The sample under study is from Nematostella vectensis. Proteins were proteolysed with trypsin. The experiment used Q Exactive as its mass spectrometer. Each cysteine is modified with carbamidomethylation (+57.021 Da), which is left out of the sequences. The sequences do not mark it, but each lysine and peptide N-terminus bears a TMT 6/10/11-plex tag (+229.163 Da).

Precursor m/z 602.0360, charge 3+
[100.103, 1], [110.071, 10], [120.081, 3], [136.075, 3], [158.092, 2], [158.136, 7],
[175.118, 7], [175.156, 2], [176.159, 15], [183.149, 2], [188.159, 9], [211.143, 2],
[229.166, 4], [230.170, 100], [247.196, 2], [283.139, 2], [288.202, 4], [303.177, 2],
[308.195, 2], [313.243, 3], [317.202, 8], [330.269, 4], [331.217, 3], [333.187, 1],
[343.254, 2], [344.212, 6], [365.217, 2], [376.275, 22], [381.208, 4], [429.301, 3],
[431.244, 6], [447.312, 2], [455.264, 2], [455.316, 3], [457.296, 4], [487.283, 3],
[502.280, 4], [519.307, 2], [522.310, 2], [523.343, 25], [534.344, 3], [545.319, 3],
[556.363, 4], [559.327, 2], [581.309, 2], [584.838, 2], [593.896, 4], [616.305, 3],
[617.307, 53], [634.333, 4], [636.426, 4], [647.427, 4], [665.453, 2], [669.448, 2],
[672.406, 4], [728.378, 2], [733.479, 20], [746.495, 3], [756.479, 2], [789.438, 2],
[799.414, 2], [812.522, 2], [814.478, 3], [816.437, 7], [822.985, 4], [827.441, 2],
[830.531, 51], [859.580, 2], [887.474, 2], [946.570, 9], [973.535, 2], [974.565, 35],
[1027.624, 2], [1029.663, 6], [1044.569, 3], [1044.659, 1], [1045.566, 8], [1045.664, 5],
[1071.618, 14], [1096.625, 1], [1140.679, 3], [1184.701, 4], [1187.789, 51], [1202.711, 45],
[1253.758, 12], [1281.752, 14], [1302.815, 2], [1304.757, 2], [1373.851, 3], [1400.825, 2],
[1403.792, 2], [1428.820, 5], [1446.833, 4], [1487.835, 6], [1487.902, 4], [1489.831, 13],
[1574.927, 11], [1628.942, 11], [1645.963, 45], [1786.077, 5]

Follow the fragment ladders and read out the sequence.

The precursor ion (m/z 602.0360, charge 3+) has a neutral mass of 1803.086 Da.

y series | from C-terminus | start H2O + H+ (19.018):
y1 376.275: +357.257 = K(+229.16)
y2 523.343: +147.068 = F
y3 636.426: +113.083 = L/I
y4 733.479: +97.053 = P
y5 830.531: +97.052 = P
y6 1187.789: +357.258 = K(+229.16)
y7 1302.815: +115.026 = D
y8 1373.851: +71.036 = A
y9 1487.902: +114.051 = N
Mass difference, last y ion to MH+: 316.19 = S with the terminal +229.16

b ladder as read from the N-terminus, with a proton (1.007) as the base:
b1 317.202: +316.195 = S with the terminal +229.16
b2 431.244: +114.042 = N
b3 502.280: +71.036 = A
b4 617.307: +115.027 = D
b5 974.565: +357.258 = K(+229.16)
b6 1071.618: +97.053 = P
b8 1281.752: +210.134 = possibly L/I + P
b9 1428.820: +147.068 = F
(MH+ - H2O) less the final b ion: 357.26 = K(+229.16)

With a calculated mass of 1803.086 Da, SNADKPPIFK is the matched peptide. The steps do not tell L from I, so the letters chosen there are not shown by the ladders.

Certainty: 99%
Peak annotations: 120.081 -> Imm-F | 230.170 -> tag ion | 308.195 -> internal-PPI | 317.202 -> b1 | 376.275 -> y1 | 431.244 -> b2 | 455.264 -> internal-PPIF | 502.280 -> b3 | 523.343 -> y2 | 584.838 -> b7++ | 617.307 -> b4 | 636.426 -> y3 | 665.453 -> internal-KPPI | 733.479 -> y4 | 830.531 -> y5 | 946.570 -> a5 | 974.565 -> b5 | 1071.618 -> b6 | 1187.789 -> y6 | 1253.758 -> a8 | 1281.752 -> b8 | 1302.815 -> y7 | 1373.851 -> y8 | 1400.825 -> a9 | 1428.820 -> b9 | 1487.902 -> y9